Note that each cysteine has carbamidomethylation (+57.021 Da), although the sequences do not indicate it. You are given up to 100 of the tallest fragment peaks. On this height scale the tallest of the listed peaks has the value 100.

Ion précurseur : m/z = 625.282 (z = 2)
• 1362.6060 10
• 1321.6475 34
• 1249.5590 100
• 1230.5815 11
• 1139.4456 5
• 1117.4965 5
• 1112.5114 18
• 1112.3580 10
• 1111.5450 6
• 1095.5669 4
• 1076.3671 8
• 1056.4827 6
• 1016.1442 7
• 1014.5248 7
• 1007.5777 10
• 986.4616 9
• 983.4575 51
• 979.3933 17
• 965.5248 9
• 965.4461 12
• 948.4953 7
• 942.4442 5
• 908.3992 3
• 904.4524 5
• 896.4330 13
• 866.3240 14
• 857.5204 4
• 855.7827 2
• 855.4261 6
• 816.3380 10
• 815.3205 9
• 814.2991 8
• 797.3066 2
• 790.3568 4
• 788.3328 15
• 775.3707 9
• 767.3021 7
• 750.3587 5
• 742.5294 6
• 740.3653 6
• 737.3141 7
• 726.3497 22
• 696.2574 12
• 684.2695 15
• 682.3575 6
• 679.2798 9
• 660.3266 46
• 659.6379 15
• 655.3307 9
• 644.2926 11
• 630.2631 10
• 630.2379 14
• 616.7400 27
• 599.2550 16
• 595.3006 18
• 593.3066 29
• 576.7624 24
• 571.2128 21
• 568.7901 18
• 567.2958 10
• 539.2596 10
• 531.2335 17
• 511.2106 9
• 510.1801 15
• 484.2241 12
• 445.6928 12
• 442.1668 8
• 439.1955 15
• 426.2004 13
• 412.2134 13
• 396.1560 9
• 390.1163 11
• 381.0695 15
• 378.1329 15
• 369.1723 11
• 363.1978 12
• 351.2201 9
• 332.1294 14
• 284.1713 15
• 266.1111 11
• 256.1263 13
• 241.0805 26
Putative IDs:
* HEENFSAYPR [90%]
Elemental formula: C55H76N16O18; Intensity explained: 21%; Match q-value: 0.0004
Peak labels:
593.31: y5
740.37: y6
983.46: y8
1112.51: y9
396.16: b3
815.32: b7
965.45: y8-H2O
797.31: b7-H2O
1249.56: p

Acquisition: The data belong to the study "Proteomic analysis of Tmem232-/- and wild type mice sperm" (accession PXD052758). The sample derives from Mus musculus. Experimental condition: material: sperm from caudal epididymis; time: 8 weeks old; multiplexed genotypes: Tmem232 knockout and wild type. Proteolytic enzyme: trypsin. The instrument used was timsTOF Pro. Fragments with a clear isotope pattern were recalculated as singly charged ions.